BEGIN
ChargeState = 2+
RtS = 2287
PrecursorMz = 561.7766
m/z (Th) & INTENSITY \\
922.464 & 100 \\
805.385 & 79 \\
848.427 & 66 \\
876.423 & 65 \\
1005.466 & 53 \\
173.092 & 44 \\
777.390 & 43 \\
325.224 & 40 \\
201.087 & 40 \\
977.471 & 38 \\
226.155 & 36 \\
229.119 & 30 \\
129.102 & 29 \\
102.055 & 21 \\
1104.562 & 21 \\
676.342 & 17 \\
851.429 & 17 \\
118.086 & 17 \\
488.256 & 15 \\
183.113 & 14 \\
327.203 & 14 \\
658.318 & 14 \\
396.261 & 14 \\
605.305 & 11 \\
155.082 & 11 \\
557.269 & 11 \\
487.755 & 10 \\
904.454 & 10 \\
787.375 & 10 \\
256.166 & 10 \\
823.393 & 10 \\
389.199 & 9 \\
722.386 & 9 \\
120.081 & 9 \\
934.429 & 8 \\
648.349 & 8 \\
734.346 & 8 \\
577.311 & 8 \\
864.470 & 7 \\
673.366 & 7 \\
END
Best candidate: AEAERTFAEV (0.99)
Modifications: none | Molecular formula: C48H75N13O18 | Precursor error: +3.0 ppm | Protein's organism: Homo sapiens | Neutral mass: 1121.539 Da | Residues the ladder does not order: A1-E2
Matched peaks: 102.06 -> E immonium | 118.09 -> y1 | 120.08 -> F immonium | 173.09 -> a2 | 201.09 -> b2 | 229.12 -> y2-18 | 557.27 -> b5 | 658.32 -> b6 | 722.39 -> y6 | 777.39 -> a7 | 787.38 -> b7-18 | 805.39 -> b7 | 848.43 -> a8 | 851.43 -> y7 | 876.42 -> b8 | 904.45 -> y8-18 | 922.46 -> y8 | 977.47 -> a9 | 1005.47 -> b9

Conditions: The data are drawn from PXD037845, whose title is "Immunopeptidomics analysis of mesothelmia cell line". Material from Homo sapiens was analysed. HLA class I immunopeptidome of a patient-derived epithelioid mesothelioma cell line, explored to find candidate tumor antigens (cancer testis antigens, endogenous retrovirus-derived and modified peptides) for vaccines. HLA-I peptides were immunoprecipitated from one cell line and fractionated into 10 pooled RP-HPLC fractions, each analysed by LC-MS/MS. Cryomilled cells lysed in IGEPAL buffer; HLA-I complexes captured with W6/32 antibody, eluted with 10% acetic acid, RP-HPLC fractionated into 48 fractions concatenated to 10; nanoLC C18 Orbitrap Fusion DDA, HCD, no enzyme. No digest: the peptides were measured without adding a protease. Tandem mass spectra were obtained on Orbitrap Fusion.